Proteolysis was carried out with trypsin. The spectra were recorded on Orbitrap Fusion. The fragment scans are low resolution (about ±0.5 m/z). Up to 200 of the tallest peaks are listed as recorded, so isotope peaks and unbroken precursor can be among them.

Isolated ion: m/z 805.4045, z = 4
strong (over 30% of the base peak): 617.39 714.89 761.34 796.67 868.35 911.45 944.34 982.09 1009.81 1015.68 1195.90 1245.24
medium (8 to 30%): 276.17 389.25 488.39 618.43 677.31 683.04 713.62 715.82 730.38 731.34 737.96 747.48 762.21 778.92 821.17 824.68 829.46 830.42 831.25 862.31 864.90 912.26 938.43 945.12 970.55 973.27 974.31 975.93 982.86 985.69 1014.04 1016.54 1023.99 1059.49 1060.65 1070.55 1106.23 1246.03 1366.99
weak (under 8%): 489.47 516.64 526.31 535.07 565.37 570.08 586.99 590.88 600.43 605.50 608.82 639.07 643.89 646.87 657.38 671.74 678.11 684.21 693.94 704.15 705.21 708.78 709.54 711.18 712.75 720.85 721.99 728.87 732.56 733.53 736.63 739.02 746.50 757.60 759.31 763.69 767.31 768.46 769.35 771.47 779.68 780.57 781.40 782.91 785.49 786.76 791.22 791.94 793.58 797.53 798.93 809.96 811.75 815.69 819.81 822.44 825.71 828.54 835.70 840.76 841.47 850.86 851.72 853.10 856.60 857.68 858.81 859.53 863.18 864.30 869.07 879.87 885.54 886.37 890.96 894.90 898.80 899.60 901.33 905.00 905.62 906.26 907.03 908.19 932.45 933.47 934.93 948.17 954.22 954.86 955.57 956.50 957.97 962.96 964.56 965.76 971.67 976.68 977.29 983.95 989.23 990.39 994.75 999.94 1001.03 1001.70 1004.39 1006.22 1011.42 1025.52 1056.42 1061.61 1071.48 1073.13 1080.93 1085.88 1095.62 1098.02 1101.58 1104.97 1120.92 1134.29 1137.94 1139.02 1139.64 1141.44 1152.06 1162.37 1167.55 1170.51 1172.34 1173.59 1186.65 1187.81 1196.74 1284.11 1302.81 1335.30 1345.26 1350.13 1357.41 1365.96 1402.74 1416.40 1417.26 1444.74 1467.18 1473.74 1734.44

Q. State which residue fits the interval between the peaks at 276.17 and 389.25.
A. Difference 113.08, in line with leucine or isoleucine (L/I) (residue mass 113.08).

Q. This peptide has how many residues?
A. Residues: 29.

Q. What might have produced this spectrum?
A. {"EVLAGHKEDAEIYNSASMTLDDVIEVITR": "99%"}

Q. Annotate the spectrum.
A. 276.17 y2 | 389.25 y3 | 488.39 y4 | 489.47 y4 iso1 | 617.39 y5 | 618.43 y5 iso1 | 683.04 b19^3 | 730.38 y6 | 829.46 y7 | 830.42 b23^3 | 864.90 b16^2 | 868.35 b24^3 | 911.45 b25^3 or y24-H2O^3 | 944.34 y8 or b26^3 | 973.27 b18^2 | 982.09 b27^3 | 1015.68 b28^3 | 1023.99 b19^2 | 1059.49 y9 | 1060.65 y9 iso1 | 1195.90 b22^2 | 1245.24 b23^2

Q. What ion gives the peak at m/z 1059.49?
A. Ion: y9. m/z: 1059.49. Corresponds to the last 9 residues (DDVIEVITR), charge 1+.

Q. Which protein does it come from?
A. Precorrin-4 C(11)-methyltransferase (cobM, A0AAC9QUW2), residues 42 to 70.

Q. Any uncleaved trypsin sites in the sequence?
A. It contains 1, located after K7.